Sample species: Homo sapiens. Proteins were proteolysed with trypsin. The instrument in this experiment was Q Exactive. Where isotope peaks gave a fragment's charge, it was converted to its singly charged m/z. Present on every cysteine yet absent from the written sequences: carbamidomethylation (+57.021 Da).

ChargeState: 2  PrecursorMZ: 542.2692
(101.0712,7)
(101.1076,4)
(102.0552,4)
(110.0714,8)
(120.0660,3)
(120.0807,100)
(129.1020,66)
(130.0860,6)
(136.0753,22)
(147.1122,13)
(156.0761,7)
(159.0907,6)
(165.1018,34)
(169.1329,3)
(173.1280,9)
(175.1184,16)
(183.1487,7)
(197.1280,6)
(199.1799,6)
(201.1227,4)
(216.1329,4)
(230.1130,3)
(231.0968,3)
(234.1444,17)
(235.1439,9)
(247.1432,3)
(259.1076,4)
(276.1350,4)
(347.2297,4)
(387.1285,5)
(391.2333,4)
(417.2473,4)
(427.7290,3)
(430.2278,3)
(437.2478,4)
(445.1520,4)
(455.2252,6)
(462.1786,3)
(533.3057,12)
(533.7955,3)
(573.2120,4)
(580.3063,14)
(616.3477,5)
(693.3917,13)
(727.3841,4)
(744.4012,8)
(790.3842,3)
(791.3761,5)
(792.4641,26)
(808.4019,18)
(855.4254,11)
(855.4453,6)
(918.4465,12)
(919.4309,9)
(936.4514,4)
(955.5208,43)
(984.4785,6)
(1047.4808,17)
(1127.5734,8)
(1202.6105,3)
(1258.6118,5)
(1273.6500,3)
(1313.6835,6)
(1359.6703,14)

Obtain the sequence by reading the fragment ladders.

With m/z 542.2692 and charge 2+, the precursor has a neutral mass of 1082.524 Da.

y series, read from the C-terminus, starting from water plus a proton (19.018):
y1 147.1122: +128.0944 = K
y2 234.1444: +87.0322 = S
y3 347.2297: +113.0853 = L/I
y4 533.3057: +186.0760 = W
y6 808.4019: +275.0962 = possibly M(+15.99) + Q
y7 936.4514: +128.0495 = Q
Gap between the last y ion and the whole peptide (MH+): 147.08 = F

Sequence with mass gaps: FQ<gap 275.0962>WLSK. I and L are not distinguished.

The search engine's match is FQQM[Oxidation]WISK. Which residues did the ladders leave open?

QM[Oxidation] accounts for the 275.0962 gap (calc. 275.094).
Total: 1082.522 Da calculated, 1082.524 Da from the precursor.

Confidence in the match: 99%
Peak assignments: imm Q 101.07, imm K 101.11, imm F 120.08, y1-H2O+ 129.10, y1-NH3+ 130.09, y1+ 147.11, imm W 159.09, y2-H2O+ 216.13, y2+ 234.14, b2-NH3+ 259.11, b2+ 276.14, y3+ 347.23, int. QM[Oxidation]W 462.18, y4+ 533.31, y5-CH4SO+ 616.35, y6-CH4SO+ 744.40, y6-H2O+ 790.38, y6-NH3+ 791.38, y6+ 808.40, y7-H2O+ 918.45, y7+ 936.45